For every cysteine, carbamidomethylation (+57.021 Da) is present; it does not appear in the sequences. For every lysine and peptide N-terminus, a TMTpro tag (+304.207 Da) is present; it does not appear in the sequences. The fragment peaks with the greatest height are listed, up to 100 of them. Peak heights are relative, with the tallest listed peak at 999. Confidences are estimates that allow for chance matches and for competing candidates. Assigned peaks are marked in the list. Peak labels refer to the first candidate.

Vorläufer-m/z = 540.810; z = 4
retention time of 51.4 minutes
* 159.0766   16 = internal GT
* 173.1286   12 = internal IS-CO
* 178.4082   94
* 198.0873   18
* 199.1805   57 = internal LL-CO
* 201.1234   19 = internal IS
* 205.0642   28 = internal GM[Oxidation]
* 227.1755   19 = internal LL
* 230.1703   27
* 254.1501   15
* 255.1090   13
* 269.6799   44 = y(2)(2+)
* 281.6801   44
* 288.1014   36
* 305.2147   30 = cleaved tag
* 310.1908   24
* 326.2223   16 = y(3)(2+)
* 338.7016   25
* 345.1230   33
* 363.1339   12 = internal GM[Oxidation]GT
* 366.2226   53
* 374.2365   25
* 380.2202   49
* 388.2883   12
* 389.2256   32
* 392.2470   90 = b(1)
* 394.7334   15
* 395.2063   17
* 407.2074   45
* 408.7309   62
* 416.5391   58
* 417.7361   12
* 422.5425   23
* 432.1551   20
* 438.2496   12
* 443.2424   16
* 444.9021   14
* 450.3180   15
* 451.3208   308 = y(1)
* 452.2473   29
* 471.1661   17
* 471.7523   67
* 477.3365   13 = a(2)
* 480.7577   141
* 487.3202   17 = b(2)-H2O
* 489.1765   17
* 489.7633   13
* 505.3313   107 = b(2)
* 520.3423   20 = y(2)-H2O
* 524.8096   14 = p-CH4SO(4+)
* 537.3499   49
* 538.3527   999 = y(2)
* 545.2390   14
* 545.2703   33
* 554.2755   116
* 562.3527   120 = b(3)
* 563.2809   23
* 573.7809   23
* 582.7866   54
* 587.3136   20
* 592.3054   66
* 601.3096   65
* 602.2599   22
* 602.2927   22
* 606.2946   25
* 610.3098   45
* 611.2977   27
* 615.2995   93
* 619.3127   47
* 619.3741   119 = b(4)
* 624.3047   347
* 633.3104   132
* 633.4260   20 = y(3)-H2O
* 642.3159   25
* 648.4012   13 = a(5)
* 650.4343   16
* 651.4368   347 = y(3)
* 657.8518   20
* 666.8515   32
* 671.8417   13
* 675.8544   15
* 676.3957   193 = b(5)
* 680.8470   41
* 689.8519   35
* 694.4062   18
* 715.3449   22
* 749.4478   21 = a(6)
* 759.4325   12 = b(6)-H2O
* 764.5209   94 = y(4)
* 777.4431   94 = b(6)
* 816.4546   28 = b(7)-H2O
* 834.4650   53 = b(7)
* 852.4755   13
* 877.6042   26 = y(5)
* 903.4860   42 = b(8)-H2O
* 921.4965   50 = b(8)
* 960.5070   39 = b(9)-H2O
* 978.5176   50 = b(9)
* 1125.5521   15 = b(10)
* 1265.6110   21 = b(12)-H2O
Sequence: SLGGGTGSGM[Oxidation]GTLLISK
Reliability: likely, 70%
Runners-up: SLGGGTGSGM[Oxidation]GTLLLSK (long shot, 25%)
Leucine and isoleucine cannot be told apart here.
Measured neutral mass: 2159.211 Da

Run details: Derived from Homo sapiens. Conditions of this sample: strain: HCT116; material: cell lysate; extract: soluble fraction after 48-58 °C heat gradient; multiplexed treatments: water control, O-acetyl-ADP-ribose, ADP-ribose, nicotinamide, NAD, AMP (1 mM each). enzyme=trypsin. Precursors were fragmented using HCD; instrument: Orbitrap Fusion Lumos.